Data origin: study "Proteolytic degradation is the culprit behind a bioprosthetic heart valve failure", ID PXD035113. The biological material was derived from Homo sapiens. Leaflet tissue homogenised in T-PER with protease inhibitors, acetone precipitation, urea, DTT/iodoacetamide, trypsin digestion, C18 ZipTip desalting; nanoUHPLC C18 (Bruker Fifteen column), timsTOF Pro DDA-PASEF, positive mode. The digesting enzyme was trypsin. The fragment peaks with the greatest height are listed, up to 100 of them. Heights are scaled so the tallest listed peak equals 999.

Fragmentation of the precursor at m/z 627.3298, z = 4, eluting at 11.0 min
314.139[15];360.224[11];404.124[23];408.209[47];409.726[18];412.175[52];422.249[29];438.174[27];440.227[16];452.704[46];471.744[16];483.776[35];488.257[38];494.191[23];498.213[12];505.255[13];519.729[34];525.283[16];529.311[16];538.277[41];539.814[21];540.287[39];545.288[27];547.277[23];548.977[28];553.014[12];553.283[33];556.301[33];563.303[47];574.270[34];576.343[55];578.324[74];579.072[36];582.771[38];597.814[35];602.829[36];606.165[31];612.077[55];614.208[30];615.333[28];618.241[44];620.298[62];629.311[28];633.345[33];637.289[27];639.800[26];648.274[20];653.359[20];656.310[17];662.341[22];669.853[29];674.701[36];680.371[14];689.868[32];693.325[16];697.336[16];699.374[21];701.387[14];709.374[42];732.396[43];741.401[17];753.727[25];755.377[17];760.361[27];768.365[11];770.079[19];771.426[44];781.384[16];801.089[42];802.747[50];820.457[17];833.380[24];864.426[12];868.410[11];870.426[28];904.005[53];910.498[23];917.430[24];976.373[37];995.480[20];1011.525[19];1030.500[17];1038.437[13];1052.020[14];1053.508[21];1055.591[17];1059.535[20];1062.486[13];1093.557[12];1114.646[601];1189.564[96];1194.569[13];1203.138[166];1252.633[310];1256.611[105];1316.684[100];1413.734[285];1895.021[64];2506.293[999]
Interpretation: TPDGNKSPAPKPSDLRPGDVSSKR (0.99)
PTMs: none
Calculated mass: 2505.2936 Da
Error: -1.4 ppm
Share of listed intensity explained: 49%
Cleavages seen: 12 of 23
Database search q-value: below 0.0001
Source protein: Caldesmon (CALD1, Q05682)
Position in protein: 753-776
Taxon: Homo sapiens
Residues whose order the peaks leave open: G4-N5, K6-S7, P8-A9, L15-D19, V20-R24
Assigned peaks:
y5 576.343
y10 1114.646
y11²⁺ 615.333
y12 1316.684
y13 1413.734
y14²⁺ 771.426
y17²⁺ 904.005
y19³⁺ 674.701
y22³⁺ 770.079
y23²⁺ 1203.138
b3 314.139
b9 868.410
b11 1093.557
b11²⁺ 547.277
b11-H2O²⁺ 538.277
precursor 2506.293
internal-PAPKPS 578.324